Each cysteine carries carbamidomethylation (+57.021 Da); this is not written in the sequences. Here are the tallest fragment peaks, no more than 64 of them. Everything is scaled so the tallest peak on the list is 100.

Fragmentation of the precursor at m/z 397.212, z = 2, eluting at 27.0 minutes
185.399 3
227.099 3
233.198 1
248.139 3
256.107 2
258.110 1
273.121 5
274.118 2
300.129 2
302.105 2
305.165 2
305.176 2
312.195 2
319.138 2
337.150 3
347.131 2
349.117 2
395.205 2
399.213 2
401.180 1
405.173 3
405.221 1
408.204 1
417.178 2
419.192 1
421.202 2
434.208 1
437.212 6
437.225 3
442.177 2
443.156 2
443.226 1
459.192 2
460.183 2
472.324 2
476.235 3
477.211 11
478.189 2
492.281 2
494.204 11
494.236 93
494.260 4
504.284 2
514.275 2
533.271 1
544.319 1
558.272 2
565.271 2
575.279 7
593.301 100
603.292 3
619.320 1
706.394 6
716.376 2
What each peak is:
m/z 437.21: y3 +FDR
m/z 494.24: y4 +G
m/z 593.30: y5 +V
m/z 706.39: y6 +L
m/z 504.28: b5
m/z 619.32: b6 +D
m/z 273.12: y2-NH3
m/z 476.24: y4-H2O
m/z 477.21: y4-NH3
m/z 419.19: internal-VGFD
Ranking:
1. SLVGFDR | 0.99
PTMs: none
Formula: C35H56N10O11
Calculated mass: 792.4130 Da
Intensity explained: 69%
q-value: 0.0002
Protein: Small heat shock protein (CCNA_02341, A0A0H3CAF1)
Position in protein: 12-18
Taxon: Caulobacter vibrioides
Precursor neutral mass: 792.409 Da
Order not shown by the fragments: none

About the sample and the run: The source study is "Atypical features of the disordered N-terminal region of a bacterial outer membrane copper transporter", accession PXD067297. The sample analysed here came from Caulobacter vibrioides NA1000. Recorded for this sample: strain: NA1000; medium: PYE. For digestion, trypsin was used. Instrument = timsTOF Pro.